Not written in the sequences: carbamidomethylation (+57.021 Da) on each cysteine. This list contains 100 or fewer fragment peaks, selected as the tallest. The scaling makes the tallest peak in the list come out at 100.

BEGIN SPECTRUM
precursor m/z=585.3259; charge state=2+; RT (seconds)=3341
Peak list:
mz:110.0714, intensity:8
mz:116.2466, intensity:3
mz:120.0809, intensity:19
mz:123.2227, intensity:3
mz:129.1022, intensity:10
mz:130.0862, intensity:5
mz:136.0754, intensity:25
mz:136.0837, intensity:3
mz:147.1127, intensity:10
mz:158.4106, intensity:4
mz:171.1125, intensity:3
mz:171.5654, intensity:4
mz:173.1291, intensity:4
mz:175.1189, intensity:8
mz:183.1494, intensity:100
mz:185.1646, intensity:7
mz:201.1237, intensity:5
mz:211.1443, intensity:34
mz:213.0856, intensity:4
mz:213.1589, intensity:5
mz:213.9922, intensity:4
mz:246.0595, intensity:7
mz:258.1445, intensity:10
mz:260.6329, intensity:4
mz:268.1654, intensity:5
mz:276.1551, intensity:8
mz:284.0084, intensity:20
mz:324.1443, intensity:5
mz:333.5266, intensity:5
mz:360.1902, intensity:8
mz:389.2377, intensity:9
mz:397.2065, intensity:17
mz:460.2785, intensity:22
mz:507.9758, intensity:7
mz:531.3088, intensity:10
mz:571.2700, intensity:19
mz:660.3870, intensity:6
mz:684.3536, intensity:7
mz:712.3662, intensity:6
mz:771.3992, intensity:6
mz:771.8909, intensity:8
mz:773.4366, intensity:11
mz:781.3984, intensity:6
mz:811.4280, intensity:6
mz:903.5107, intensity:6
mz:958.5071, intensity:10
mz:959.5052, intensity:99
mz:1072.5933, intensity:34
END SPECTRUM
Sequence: PLGEELAAIQ[+0.9840]K (prob. 99%)
Modified residues: deamidation on Q10 | Elemental formula: C52H88N12O18 | Calculated monoisotopic mass: 1168.6340 Da | Neutral mass: 1168.637 Da
Assigned peaks: {"y1-H2O": 129.10, "y1-NH3": 130.09, "y1": 147.11, "int LG": 171.11, "a2": 183.15, "b2": 211.14, "y2-H2O": 258.14, "b3": 268.17, "y2": 276.16, "y3": 389.24, "b4": 397.21, "y4": 460.28, "y5": 531.31, "y7": 773.44, "b8": 781.40, "y9": 959.51, "y10": 1072.59}

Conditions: Material from Homo sapiens was analysed. Which fragmentation method? HCD.